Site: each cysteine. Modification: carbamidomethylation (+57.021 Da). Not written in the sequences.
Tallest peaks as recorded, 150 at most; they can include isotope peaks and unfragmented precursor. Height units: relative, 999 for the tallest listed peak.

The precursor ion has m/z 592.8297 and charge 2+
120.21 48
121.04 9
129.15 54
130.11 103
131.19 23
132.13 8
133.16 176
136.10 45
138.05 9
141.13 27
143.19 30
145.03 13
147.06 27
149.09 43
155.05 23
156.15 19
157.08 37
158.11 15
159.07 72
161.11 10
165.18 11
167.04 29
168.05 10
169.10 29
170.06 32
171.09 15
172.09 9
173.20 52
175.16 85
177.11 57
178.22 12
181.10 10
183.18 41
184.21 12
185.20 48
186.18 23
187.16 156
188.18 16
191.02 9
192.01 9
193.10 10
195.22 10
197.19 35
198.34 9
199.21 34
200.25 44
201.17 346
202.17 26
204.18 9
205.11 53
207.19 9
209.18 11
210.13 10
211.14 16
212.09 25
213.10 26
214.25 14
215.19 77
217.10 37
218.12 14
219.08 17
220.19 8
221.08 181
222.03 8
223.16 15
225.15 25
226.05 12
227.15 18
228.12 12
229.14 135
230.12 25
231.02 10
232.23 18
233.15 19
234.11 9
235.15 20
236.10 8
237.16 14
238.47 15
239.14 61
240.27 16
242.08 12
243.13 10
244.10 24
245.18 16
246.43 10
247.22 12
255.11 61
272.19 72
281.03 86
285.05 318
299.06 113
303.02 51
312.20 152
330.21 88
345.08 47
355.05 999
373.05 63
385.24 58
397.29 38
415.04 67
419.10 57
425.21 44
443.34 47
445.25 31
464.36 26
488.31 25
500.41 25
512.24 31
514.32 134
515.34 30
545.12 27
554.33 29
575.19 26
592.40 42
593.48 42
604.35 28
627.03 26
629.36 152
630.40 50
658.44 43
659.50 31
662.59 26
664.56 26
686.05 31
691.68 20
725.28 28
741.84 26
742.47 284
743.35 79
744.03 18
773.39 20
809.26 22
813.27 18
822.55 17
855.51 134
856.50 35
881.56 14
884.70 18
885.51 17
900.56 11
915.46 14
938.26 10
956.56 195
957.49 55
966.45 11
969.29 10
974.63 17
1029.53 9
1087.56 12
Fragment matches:
- y1, 175.16
- a2, 201.17
- b2, 229.14
- y2, 272.19
- b3-H2O, 312.20
- b3, 330.21
- y3, 385.24
- b4-H2O, 425.21
- b4, 443.34
- y4, 514.32
- y4 iso1, 515.34
- y5, 629.36
- y5 iso1, 630.40
- y6, 742.47
- y6 iso1, 743.35
- y7, 855.51
- y7 iso1, 856.50
- y8, 956.56
- y8 iso1, 957.49
Sequence: DITILDELPR
Match probability: 0.99
Mods: none | Molecular formula: C52H89N13O18 | Calculated monoisotopic mass: 1183.6449 Da | Error: -0.0 ppm | Matched intensity: 30% | Stretches of unproven order: D1-I2

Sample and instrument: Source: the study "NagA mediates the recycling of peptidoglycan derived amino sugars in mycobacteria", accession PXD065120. Sample from Mycolicibacterium smegmatis. Sample details: material: whole cells; medium: Middlebrook 7H9; time: mid-exponential phase (OD600 0.8); genotype: wild type. For digestion, trypsin was used. Instrument for these spectra: Orbitrap Fusion. Fragment m/z values are accurate only to about 0.5.